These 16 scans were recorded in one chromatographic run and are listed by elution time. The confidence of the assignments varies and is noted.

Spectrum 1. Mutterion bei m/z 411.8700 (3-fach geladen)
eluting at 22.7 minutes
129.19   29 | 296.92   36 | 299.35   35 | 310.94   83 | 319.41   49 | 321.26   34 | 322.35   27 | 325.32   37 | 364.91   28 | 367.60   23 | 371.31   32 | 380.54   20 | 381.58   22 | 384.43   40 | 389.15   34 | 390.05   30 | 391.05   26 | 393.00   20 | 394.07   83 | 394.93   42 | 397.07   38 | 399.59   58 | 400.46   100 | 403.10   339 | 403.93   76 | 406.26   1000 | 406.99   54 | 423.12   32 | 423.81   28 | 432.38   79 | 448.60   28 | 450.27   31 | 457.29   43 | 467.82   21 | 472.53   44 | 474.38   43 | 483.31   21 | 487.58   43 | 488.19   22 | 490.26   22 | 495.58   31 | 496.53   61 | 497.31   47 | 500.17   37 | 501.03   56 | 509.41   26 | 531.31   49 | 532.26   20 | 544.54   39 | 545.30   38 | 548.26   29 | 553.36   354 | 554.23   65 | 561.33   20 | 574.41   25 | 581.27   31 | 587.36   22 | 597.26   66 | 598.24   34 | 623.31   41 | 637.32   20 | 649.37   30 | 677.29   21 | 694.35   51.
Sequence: KIEEHFEC(+71.04)K
Certainty: likely, 75%
Next best: none found
Neutral mass: 1232.588 Da
Fragment annotation:
406.26	prec-H2O^3+
553.36	y8^2+
597.26	y4
598.24	y4 isotope
321.26	y2
371.31	b3
450.27	y3
637.32	b5

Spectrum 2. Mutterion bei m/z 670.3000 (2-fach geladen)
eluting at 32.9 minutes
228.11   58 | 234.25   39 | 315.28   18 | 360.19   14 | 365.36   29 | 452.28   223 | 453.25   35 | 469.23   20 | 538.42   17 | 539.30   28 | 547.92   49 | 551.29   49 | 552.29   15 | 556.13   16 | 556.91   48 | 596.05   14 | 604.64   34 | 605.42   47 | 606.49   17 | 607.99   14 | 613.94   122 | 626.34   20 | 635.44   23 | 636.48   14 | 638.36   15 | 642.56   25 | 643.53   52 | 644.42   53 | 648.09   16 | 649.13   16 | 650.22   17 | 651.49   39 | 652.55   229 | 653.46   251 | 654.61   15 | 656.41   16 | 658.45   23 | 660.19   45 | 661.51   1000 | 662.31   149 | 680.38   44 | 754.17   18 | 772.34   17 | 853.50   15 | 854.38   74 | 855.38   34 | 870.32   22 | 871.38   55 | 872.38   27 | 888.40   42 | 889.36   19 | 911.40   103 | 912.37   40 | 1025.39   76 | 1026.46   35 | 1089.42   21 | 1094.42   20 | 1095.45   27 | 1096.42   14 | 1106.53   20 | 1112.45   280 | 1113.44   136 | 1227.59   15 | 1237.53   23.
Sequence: INSNGC(+71.04)EVSMSK
Certainty: very likely, 90%
Next best: none found
Chemical formula: C52H90N16O21S2
Mass error: -4.0 ppm
Bonds covered: 9 of 11
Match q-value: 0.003
Neutral mass: 1338.585 Da
Fragment annotation:
661.51	prec-H2O^2+
1112.45	y10
452.28	y4
1113.44	y10 isotope
613.94	y11^2+
911.40	y8
1025.39	y9
854.38	y7
228.11	b2
871.38	b8-NH3
551.29	y5
556.91	y10^2+
660.19	b6
680.38	y6
888.40	b8
912.37	y8 isotope
234.25	y2
453.25	y4 isotope
1026.46	y9 isotope
855.38	y7 isotope
872.38	b8-NH3 isotope
1095.45	y10-NH3
870.32	b8-H2O
1089.42	b10-NH3
469.23	b5-NH3
889.36	b8 isotope
552.29	y5 isotope
1096.42	y10-NH3 isotope

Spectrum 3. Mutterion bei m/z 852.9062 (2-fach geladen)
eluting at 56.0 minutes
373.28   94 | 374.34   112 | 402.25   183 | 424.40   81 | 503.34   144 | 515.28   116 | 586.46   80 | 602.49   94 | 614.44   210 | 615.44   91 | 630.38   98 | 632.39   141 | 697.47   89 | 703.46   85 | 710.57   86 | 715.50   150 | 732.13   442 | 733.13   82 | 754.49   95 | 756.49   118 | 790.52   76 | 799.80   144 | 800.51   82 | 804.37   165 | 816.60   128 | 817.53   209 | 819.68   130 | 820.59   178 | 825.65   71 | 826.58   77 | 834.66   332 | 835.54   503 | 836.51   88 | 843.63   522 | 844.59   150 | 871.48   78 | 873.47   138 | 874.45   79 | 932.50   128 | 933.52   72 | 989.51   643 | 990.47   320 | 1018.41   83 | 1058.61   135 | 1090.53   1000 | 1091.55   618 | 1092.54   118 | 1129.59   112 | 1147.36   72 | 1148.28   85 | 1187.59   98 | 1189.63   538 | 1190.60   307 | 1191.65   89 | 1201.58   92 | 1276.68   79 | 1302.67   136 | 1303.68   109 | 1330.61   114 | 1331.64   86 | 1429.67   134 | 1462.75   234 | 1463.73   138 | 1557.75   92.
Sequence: LQC(+57.02)IVTGDNAEEVQK with an M+1 precursor
Certainty: very likely, 90%
Next best: none found
Chemical formula: C70H118N20O27S
Bonds covered: 13 of 14
Neutral mass: 1703.798 Da (M+1 peak)
Fragment annotation:
1090.53	y10
989.51	y9
1091.55	y10 isotope
1189.63	y11
843.63	prec-H2O^2+
732.13	y13^2+
990.47	y9 isotope
1190.60	y11 isotope
1462.75	y13
614.44	b5
817.53	y7
402.25	b3
715.50	b6
503.34	y4
632.39	y5
1463.73	y13 isotope
1302.67	y12
1429.67	b13
932.50	y8
515.28	b4
1330.61	b12
374.34	y3
1303.68	y12 isotope
754.49	b7-H2O
1557.75	b14
1201.58	b11
615.44	b5 isotope
697.47	b6-H2O
1331.64	b12 isotope
703.46	y6
933.52	y8 isotope

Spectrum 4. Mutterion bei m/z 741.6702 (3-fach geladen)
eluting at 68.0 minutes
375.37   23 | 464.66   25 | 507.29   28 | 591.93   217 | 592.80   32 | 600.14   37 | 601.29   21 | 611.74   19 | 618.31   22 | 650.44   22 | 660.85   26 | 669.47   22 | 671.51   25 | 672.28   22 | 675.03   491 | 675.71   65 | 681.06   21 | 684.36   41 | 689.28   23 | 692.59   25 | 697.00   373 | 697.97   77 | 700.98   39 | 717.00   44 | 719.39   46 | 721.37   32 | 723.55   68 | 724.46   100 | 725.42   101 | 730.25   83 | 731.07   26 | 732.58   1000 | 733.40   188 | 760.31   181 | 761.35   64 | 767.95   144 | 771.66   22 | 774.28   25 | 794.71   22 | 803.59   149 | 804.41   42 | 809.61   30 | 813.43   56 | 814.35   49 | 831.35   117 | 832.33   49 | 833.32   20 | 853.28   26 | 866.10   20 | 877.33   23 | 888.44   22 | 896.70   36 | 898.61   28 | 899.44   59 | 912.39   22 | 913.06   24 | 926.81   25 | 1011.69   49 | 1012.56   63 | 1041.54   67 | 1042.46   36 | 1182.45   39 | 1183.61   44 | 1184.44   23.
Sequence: NTESSVAAAPLPEGYND(+14.02)GC(+57.02)TR
Certainty: long shot, 30%
Next best: NTESSVAAAPLPEGYNDGC(+57.02)TR(+14.02) [long shot, 5%]
Neutral mass: 2221.989 Da
Fragment annotation (first sequence):
732.58	y13^2+
697.00	y12^2+
591.93	y10^2+
760.31	b8
803.59	y15^2+
767.95	y14^2+
831.35	b9
1041.54	b11
761.35	b8 isotope
899.44	y7
832.33	b9 isotope
1182.45	y10
1042.46	b11 isotope
689.28	b7
618.31	b6

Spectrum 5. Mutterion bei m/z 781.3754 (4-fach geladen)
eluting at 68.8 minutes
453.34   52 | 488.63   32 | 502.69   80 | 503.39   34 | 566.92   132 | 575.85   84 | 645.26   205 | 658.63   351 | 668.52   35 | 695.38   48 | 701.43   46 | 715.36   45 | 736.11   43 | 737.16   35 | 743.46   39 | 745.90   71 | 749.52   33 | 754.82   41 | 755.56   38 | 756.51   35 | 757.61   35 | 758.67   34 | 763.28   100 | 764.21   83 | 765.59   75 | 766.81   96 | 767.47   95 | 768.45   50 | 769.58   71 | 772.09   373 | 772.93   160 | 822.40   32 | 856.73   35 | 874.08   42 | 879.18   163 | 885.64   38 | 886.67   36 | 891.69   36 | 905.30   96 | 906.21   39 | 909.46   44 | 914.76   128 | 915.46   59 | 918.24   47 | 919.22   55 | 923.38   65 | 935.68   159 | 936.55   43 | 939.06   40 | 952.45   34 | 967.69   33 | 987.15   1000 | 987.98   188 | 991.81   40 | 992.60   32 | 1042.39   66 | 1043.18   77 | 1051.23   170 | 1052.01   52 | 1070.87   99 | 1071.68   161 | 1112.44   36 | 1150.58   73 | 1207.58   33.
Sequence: LHEEQGAGTVQPEDVPVEAQC(+57.02)TKEE(+14.02)ISK
Certainty: long shot, 15%
Next best: LHEEQGAGTVQPEDVPVEAQC(+57.02)TKE(+14.02)EISK [long shot, 15%]
Neutral mass: 3121.472 Da
Fragment annotation (first sequence):
987.15	y17^2+
658.63	y17^3+
1051.23	y18^2+
766.81	y13^2+
905.30	b9-H2O
575.85	b11^2+
1150.58	b11
923.38	b9
874.08	y15^2+
906.21	b9-H2O isotope
1207.58	y10
822.40	b8

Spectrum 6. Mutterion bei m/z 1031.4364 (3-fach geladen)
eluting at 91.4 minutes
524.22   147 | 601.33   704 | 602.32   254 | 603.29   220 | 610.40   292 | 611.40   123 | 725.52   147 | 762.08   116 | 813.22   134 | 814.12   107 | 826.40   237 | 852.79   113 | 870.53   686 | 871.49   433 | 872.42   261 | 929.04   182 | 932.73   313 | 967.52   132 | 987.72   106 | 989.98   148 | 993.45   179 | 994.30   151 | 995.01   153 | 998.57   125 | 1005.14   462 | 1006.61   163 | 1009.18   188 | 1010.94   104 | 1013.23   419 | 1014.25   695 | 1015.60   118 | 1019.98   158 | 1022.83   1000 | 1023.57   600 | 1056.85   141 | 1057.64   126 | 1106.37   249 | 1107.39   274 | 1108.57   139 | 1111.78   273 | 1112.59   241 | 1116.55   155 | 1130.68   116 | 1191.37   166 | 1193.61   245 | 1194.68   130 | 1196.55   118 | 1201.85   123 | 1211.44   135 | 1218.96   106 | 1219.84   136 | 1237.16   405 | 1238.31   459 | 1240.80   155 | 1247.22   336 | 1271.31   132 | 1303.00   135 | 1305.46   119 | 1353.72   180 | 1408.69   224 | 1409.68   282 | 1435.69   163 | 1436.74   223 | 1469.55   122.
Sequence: FSGEMPNEDVMDDPNSQEAQPTAPPMEK with an M+1 precursor
Certainty: toss-up, 45%
Next best: FSGEMPN(+0.98)EDVMDDPNSQEAQPTAPPMEK [long shot, 10%]
Neutral mass: 3091.287 Da (M+1 peak)
Fragment annotation (first sequence):
601.33	y5
870.53	y8 or y16^2+
1237.16	b23-H2O^2+
1111.78	b20^2+
602.32	y5 isotope
1106.37	b10
1408.69	b26^2+
993.45	y18^2+
813.22	y15^2+
998.57	y9

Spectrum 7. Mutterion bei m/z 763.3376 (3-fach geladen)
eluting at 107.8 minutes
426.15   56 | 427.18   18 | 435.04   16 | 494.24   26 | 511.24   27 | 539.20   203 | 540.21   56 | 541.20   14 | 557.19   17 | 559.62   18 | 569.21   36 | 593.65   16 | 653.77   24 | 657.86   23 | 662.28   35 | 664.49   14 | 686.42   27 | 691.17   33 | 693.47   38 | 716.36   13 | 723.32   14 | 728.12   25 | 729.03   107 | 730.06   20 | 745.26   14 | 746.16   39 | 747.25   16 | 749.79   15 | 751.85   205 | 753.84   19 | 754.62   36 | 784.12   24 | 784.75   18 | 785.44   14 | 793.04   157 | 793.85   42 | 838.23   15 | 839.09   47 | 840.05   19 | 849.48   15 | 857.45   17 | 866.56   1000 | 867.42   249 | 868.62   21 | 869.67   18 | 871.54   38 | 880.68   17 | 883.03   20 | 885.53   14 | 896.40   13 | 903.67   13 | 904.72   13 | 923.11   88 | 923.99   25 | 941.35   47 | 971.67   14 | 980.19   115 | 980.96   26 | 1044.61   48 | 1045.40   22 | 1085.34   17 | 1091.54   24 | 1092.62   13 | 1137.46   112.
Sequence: EAENIFQAAEEC(+57.02)YGEKE(+14.02)EK
Certainty: long shot, 20%
Next best: EAENIFQAAEEC(+57.02)YGEKEE(+14.02)K [long shot, 20%]; EAENIFQAAEEC(+57.02)YGE(+14.02)KEEK [long shot, 20%]; EAENIFQAAEE(+14.02)C(+57.02)YGEKEEK [long shot, 10%]
Neutral mass: 2286.991 Da
Fragment annotation (first sequence):
866.56	y14^2+
539.20	b5-H2O
793.04	y13^2+
980.19	y16^2+
729.03	y12^2+
923.11	y15^2+
426.15	b4-H2O
1044.61	y17^2+
871.54	b15^2+
693.47	y11^2+
657.86	y10^2+
427.18	b4-H2O isotope

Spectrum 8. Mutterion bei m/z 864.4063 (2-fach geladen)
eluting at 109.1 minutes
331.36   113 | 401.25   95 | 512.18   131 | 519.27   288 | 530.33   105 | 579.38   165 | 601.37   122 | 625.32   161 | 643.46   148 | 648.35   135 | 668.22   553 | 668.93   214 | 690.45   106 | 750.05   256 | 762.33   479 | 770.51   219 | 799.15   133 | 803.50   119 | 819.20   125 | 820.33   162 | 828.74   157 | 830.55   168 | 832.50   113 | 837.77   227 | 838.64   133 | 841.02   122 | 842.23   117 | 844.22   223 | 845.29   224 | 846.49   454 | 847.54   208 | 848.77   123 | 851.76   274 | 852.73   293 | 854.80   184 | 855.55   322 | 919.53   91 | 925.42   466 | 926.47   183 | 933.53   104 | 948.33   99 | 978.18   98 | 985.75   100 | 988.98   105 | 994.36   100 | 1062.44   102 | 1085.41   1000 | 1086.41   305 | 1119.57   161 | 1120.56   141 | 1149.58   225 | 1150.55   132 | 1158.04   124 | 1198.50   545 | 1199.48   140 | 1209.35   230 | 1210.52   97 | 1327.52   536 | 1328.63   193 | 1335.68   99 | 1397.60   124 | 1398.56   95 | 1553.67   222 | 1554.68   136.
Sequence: DTLDYGENSMEIAIR with an M+1 precursor
Certainty: likely, 80%
Next best: none found
Neutral mass: 1726.798 Da (M+1 peak)
Fragment annotation:
854.80	prec-H2O^2+
1119.57	y10
1120.56	y10 isotope
819.20	y7
1397.60	y12
601.37	y5
933.53	y8
1062.44	y9
1398.56	y12 isotope

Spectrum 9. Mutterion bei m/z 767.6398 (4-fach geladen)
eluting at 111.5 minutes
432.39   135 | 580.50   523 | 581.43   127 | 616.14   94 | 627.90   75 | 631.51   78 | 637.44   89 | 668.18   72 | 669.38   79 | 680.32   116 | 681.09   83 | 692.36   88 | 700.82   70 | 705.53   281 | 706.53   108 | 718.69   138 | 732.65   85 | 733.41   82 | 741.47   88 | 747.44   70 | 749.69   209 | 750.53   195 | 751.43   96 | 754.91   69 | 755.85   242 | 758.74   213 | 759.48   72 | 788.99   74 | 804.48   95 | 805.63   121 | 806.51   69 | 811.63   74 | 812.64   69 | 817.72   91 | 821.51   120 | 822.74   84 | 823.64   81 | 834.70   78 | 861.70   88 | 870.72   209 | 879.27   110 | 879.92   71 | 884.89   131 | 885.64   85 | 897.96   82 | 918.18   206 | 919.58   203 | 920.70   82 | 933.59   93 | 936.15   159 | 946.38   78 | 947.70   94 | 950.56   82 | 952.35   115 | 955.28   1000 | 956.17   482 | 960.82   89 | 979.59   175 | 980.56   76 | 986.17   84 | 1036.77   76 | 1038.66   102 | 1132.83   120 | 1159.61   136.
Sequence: N(+0.98)GKPHISVEANGEEKVFAPEEVSAMVLGK
Certainty: toss-up, 45%
Next best: NGKPHISVEAN(+0.98)GEEKVFAPEEVSAMVLGK [long shot, 30%]
Neutral mass: 3066.530 Da
Fragment annotation (first sequence):
955.28	b18^2+
580.50	y11^2+
705.53	y7
919.58	b17^2+
1159.61	y11
1132.83	b21^2+
706.53	y7 isotope
804.48	y8
933.59	y9
960.82	y18^2+
732.65	b14^2+
834.70	b8

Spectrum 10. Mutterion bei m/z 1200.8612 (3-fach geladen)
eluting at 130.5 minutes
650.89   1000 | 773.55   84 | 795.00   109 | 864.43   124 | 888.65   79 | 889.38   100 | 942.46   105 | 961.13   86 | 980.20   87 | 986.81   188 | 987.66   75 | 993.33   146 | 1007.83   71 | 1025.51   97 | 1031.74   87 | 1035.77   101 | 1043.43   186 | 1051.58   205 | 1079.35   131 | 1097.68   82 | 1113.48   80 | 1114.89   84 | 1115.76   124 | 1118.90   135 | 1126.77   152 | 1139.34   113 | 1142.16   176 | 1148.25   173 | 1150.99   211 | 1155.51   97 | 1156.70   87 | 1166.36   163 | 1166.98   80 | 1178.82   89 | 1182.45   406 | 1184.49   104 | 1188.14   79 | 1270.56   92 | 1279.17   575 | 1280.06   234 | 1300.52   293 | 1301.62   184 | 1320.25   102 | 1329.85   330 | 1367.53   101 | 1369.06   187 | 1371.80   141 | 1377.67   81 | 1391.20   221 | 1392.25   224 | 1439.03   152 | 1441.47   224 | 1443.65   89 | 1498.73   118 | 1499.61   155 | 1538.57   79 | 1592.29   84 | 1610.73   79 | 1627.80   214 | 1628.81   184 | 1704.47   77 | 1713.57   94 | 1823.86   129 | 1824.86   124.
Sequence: LGLGIDEDETPETQEPVTEDMPPLEGDEDDASR with an M+1 precursor
Certainty: likely, 75%
Next best: LGLGIDEDETPETQ(+0.98)EPVTEDMPPLEGDEDDASR [long shot, 15%]
Neutral mass: 3599.562 Da (M+1 peak)
Fragment annotation (first sequence):
650.89	y12^2+
1279.17	y23^2+
1329.85	y24^2+
1300.52	y12
1627.80	b15
1150.99	b21^2+
1051.58	y19^2+
986.81	y18^2+
1369.06	b25^2+
1043.43	b10
1301.62	y12 isotope
1628.81	b15 isotope
1166.36	y21^2+
993.33	y9
1823.86	b17
1115.76	y20^2+
864.43	y8
1824.86	b17 isotope
1498.73	b14
942.46	b9
1025.51	b10-H2O
1713.57	b32^2+
1610.73	b15-NH3
888.65	y16^2+
1704.47	b32-H2O^2+

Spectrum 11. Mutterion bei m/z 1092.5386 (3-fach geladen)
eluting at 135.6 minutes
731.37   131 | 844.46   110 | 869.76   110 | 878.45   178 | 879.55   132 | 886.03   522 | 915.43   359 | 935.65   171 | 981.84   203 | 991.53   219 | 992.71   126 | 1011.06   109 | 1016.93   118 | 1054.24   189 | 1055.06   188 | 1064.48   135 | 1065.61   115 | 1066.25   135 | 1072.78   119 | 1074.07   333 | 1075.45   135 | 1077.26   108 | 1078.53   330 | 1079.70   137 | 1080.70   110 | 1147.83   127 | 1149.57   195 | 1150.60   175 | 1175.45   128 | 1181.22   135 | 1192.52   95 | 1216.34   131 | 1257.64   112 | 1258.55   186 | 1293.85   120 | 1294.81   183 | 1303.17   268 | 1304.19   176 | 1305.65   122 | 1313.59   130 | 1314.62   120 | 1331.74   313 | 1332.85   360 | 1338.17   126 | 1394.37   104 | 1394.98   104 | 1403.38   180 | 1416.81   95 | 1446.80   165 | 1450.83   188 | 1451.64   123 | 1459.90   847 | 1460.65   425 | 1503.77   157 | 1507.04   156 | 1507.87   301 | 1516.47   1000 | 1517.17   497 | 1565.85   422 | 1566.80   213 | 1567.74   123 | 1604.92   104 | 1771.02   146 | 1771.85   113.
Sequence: NLNSHLEM(+15.99)QETPFLTGPSLAYADC(+57.02)VLLPK with an M+1 precursor
Certainty: toss-up, 50%
Next best: N(+0.98)LNSHLEM(+15.99)QETPFLTGPSLAYADC(+57.02)VLLPK [long shot, 15%]; NLN(+0.98)SHLEM(+15.99)QETPFLTGPSLAYADC(+57.02)VLLPK [long shot, 15%]; NLNSHLEM(+15.99)Q(+0.98)ETPFLTGPSLAYADC(+57.02)VLLPK [long shot, 5%]
Protein's organism: Magallana gigas
Neutral mass: 3274.594 Da (M+1 peak)
Fragment annotation (first sequence):
1516.47	b27^2+
1459.90	b26^2+
915.43	y8
1078.53	y9
981.84	y18^2+
1149.57	y10
1450.83	b26-H2O^2+
1403.38	b25^2+
1150.60	y10 isotope
1446.80	y13
1503.77	y14
1079.70	y9 isotope
1216.34	b22^2+
1313.59	b11
1314.62	b11 isotope
844.46	y7
1604.92	y15

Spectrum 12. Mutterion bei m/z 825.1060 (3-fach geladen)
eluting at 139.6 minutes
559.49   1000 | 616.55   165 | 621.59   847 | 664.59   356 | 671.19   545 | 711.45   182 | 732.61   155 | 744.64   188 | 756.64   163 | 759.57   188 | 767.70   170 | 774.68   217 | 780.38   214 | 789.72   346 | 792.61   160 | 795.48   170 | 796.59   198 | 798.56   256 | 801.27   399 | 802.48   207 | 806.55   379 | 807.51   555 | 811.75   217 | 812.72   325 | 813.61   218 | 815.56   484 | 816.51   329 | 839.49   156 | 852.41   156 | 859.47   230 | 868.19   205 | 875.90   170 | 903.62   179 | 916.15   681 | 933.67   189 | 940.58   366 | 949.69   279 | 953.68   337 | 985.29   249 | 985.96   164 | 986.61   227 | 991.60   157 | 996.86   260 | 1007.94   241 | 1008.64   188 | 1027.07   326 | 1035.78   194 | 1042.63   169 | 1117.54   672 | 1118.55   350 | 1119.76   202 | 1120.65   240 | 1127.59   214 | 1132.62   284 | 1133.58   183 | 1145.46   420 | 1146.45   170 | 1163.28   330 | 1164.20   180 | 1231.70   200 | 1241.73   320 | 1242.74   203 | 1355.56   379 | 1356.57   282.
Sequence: no peptide assigned
Neutral mass: 2472.296 Da

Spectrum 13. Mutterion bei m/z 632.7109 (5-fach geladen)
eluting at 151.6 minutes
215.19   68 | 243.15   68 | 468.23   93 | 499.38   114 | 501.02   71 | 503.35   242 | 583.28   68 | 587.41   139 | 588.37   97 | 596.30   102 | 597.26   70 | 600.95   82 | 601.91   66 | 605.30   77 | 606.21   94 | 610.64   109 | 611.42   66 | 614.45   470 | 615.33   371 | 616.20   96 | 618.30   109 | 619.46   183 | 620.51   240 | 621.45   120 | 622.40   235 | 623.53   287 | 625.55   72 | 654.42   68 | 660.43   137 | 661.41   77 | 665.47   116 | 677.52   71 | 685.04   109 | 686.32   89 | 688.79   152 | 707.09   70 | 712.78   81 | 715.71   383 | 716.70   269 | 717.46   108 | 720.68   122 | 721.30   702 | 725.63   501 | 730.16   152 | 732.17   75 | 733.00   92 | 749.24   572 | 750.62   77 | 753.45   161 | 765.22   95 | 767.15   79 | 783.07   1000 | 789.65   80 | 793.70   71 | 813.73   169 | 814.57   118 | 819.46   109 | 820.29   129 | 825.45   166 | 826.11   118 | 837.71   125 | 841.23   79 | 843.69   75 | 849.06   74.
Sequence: LEEEIAQTTDLDFEKEFDTHIGIAHTR with an M+1 precursor
Certainty: very likely, 90%
Next best: none found
Chemical formula: C138H212N36O49
Bonds covered: 8 of 26
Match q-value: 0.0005
Neutral mass: 3158.518 Da (M+1 peak)
Fragment annotation:
783.07	y20^3+
749.24	y19^3+
614.45	b5
715.71	y18^3+
753.45	b13^2+
596.30	b5-H2O
501.02	b4
215.19	a2
654.42	y6
243.15	b2

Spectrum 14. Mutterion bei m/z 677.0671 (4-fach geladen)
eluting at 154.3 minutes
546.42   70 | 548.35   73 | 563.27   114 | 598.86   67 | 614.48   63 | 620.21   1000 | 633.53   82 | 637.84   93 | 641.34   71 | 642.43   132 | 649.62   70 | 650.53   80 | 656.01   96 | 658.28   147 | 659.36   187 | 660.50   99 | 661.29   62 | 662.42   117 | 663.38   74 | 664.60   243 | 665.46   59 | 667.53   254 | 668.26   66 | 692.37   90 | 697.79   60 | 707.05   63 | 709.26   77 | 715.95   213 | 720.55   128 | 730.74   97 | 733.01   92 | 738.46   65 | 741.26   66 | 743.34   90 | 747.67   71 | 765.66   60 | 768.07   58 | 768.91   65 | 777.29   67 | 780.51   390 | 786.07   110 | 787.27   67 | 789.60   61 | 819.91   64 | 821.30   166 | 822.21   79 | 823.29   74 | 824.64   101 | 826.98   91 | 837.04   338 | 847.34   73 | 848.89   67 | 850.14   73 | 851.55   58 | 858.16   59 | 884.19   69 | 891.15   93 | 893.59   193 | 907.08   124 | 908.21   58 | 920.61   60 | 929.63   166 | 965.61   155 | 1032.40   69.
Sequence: IDNDFANELIEFSTGYEHGEYIK with an M+1 precursor
Certainty: very likely, 90%
Next best: none found
Chemical formula: C122H174N28O42
Bonds covered: 5 of 22
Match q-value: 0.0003
Neutral mass: 2704.239 Da (M+1 peak)
Fragment annotation:
780.51	y13^2+
837.04	y14^2+
715.95	y12^2+
893.59	y15^2+
659.36	b6-NH3
658.28	b6-H2O
642.43	y11^2+
660.50	b6-NH3 isotope
637.84	b11^2+
1032.40	b9

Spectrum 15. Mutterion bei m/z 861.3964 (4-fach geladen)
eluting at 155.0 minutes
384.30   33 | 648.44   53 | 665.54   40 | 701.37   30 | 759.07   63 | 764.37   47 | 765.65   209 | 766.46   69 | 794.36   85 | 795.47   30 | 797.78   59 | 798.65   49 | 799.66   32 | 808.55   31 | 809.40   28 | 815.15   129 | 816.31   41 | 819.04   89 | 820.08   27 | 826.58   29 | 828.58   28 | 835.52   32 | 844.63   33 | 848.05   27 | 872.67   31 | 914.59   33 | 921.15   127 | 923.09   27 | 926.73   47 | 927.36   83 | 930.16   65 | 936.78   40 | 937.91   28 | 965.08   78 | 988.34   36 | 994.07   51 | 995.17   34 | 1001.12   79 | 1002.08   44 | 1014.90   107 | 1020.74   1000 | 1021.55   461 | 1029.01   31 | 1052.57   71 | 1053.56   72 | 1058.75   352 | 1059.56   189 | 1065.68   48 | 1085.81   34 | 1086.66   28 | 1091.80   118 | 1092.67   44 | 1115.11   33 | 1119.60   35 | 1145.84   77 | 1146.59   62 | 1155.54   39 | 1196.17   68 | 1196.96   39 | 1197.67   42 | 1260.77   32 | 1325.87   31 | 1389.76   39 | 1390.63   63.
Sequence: not identified
Neutral mass: 3441.556 Da

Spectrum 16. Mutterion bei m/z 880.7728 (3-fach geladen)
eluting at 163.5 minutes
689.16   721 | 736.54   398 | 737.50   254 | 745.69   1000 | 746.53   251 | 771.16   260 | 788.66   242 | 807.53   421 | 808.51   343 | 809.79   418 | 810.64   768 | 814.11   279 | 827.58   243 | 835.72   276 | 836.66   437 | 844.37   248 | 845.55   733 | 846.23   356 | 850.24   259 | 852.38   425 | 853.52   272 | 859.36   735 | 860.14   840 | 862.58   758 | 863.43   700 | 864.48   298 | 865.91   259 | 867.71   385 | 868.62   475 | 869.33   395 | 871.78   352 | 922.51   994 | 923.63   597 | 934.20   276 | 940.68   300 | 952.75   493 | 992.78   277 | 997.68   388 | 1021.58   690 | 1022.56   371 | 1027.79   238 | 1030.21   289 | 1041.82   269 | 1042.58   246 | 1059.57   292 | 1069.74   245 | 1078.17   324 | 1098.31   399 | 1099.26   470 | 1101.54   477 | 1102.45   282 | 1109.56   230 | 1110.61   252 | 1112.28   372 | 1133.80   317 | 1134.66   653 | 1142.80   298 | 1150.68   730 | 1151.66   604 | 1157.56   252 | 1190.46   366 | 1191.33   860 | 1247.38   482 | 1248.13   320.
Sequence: DAAVEATDKAEFQIEVDAYEAILK with an M+1 precursor
Certainty: likely, 75%
Next best: DAAVEATDKAEFQ(+0.98)IEVDAYEAILK [long shot, 10%]
Protein's organism: Magallana gigas
Neutral mass: 2639.297 Da (M+1 peak)
Fragment annotation (first sequence):
745.69	b14^2+
922.51	y8
859.36	b16^2+
1150.68	y10
1021.58	y9
1151.66	y10 isotope
923.63	y8 isotope
952.75	b18^2+
1247.38	b23^2+
1101.54	b11
807.53	y7
736.54	y6
1022.56	y9 isotope
1102.45	b11 isotope
934.20	y16^2+

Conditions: The sample material stems from Magallana gigas. Sample details: material: gill mitochondria; extract: phosphoprotein-enriched mitochondrial proteins. Proteins were digested with trypsin. Spectra were acquired by CID fragmentation. Fragment tolerance: 0.5 m/z.